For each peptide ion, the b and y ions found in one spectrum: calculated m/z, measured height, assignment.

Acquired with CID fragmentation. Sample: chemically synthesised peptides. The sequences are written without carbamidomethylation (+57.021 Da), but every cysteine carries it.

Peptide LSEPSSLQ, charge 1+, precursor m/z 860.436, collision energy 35
picco 347.193 int. 3 y3; picco 434.225 int. 5 y4; picco 514.251 int. 4 b5; picco 531.277 int. 100 y5; picco 601.283 int. 9 b6;
picco 660.320 int. 15 y6; picco 714.367 int. 61 b7

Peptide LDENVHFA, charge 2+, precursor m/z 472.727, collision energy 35
picco 229.118 int. 46 b2; picco 237.123 int. 15 y2; picco 354.669 int. 1 b6++; picco 358.161 int. 12 b3; picco 358.672 int. 6 y6++;
picco 374.182 int. 41 y3; picco 416.185 int. 4 y7++; picco 428.203 int. 39 b7++; picco 473.251 int. 2 y4; picco 571.272 int. 15 b5;
picco 587.294 int. 22 y5; picco 708.331 int. 11 b6; picco 716.336 int. 100 y6; picco 831.363 int. 32 y7; picco 855.400 int. 2 b7

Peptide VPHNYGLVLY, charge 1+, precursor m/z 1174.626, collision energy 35
picco 448.230 int. 4 b4; picco 611.294 int. 5 b5; picco 668.315 int. 2 b6; picco 727.403 int. 3 y6; picco 781.399 int. 24 b7;
picco 841.445 int. 4 y7; picco 880.468 int. 45 b8; picco 978.504 int. 100 y8; picco 993.552 int. 53 b9; picco 1075.557 int. 5 y9

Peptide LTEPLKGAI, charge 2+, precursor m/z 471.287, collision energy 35
picco 215.139 int. 43 b2; picco 251.173 int. 3 y5++; picco 260.160 int. 7 y3; picco 299.700 int. 4 y6++; picco 341.710 int. 9 b6++;
picco 344.182 int. 23 b3; picco 364.221 int. 5 y7++; picco 370.221 int. 4 b7++; picco 388.255 int. 5 y4; picco 405.740 int. 13 b8++;
picco 414.745 int. 29 y8++; picco 441.234 int. 10 b4; picco 501.340 int. 2 y5; picco 554.318 int. 7 b5; picco 598.392 int. 100 y6;
picco 682.413 int. 8 b6; picco 727.435 int. 82 y7; picco 810.472 int. 32 b8; picco 828.483 int. 7 y8

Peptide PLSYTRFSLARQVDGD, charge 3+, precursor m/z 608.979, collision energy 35
picco 211.144 int. 4 b2; picco 437.225 int. 1 y8++; picco 461.239 int. 1 b4; picco 476.748 int. 3 b8++; picco 533.220 int. 5 y5;
picco 554.275 int. 3 y10++; picco 562.287 int. 2 b5; picco 568.809 int. 3 b10++; picco 632.326 int. 1 y11++; picco 646.859 int. 2 b11++;
picco 682.849 int. 3 y12++; picco 689.321 int. 1 y6; picco 760.358 int. 6 y7; picco 764.381 int. 7 y13++; picco 807.897 int. 100 y14++;
picco 817.936 int. 5 b14++; picco 846.447 int. 8 b15++; picco 864.439 int. 20 y15++; picco 865.457 int. 3 b7; picco 873.442 int. 2 y8

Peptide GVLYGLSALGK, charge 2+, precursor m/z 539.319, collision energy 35
picco 157.097 int. 2 b2; picco 204.134 int. 10 y2; picco 270.181 int. 18 b3; picco 317.218 int. 6 y3; picco 388.255 int. 15 y4;
picco 404.732 int. 5 y8++; picco 433.245 int. 21 b4; picco 461.274 int. 67 y9++; picco 475.287 int. 26 y5; picco 490.266 int. 10 b5;
picco 510.808 int. 100 y10++; picco 588.372 int. 8 y6; picco 603.350 int. 17 b6; picco 645.393 int. 66 y7; picco 690.382 int. 14 b7;
picco 761.419 int. 2 b8; picco 808.456 int. 50 y8; picco 874.503 int. 21 b9; picco 921.540 int. 20 y9; picco 931.525 int. 7 b10